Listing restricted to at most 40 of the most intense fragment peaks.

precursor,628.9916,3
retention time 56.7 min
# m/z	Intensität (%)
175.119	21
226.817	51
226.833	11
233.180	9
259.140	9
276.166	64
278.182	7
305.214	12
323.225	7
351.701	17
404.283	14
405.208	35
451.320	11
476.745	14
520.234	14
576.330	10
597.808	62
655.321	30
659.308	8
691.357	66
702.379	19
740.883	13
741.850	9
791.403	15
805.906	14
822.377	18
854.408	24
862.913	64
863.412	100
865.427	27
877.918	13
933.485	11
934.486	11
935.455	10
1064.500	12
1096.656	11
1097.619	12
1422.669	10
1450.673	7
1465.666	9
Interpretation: (+304.21)-VGDDIEIYRDETR
Estimated probability: 0.99
Formula: C74[13C]7H130N20[15N]2O29
Theoretical neutral mass: 1883.9550 Da
Mass error: -1.1 ppm
Explained intensity: 49%
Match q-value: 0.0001
Neutral mass: 1883.953 Da
Stretches of unproven order: G2-D3, I5-E6, I7-R9
Labelled peaks: b4 = 691.357, y2 = 276.166, y9++ = 597.808, y3 = 405.208, y10++ = 655.321, y1 = 175.119, y6-NH3 = 822.377, b1 = 404.283, y4 = 520.234, y7++ = 476.745, b10++ = 740.883, cleaved tag = 305.214, y8-NH3 = 1064.500, b6 isotope = 934.486, b6 = 933.485, b3 = 576.330, y7-NH3 = 935.455, y2-NH3 = 259.140, y5-NH3 = 659.308

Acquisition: Enzyme used for proteolysis: trypsin. Measurements were performed with Orbitrap Fusion Lumos as the instrument.